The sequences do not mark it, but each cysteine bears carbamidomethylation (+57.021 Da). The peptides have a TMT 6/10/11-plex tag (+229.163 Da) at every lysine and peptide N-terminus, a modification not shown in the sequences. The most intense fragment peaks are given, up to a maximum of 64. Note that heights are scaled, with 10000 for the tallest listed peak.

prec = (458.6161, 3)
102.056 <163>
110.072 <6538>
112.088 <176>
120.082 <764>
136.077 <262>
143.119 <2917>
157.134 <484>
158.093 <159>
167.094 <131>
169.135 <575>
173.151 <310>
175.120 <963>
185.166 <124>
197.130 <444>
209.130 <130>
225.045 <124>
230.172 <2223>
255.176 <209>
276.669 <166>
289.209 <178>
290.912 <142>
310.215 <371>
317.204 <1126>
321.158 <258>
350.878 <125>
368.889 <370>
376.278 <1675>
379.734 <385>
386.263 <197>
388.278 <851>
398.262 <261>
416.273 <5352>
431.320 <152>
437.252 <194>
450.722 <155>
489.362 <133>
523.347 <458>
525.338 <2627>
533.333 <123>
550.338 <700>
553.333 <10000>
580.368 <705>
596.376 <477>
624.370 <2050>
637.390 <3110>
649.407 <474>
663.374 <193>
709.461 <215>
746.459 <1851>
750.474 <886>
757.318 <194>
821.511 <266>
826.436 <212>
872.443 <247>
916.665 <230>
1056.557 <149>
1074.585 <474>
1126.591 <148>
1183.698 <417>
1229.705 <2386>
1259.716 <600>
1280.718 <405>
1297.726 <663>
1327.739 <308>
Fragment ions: 376.278 [y1], 523.347 [y2], 580.368 [y3], 637.390 [y4], 750.474 [y5], 821.511 [y6], 317.204 [b1], 416.273 [b2], 553.333 [b3], 624.370 [b4], 398.262 [b2-18], 289.209 [a1], 388.278 [a2], 525.338 [a3], 596.376 [a4], 110.072 [immonium H], 120.082 [immonium F], 230.172 [whole tag]
Suggested sequence: SVHALGGFK
Estimated confidence: 99%
Cleavages seen: 8 of 8
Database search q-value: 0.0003
Source protein: 3-methyl-2-oxobutanoate hydroxymethyltransferase (panB, Q0K762)
Protein's organism: Cupriavidus necator
Neutral mass: 1372.826 Da
Specificity: one end was not made by the enzyme

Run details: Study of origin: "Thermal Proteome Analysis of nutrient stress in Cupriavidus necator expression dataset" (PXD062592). Source organism: Cupriavidus necator H16. Experimental condition: strain: H16; material: cells. Digestion enzyme: trypsin. Which instrument? Q Exactive. Fragment peaks have been charge-reduced to 1+ wherever their charge could be determined.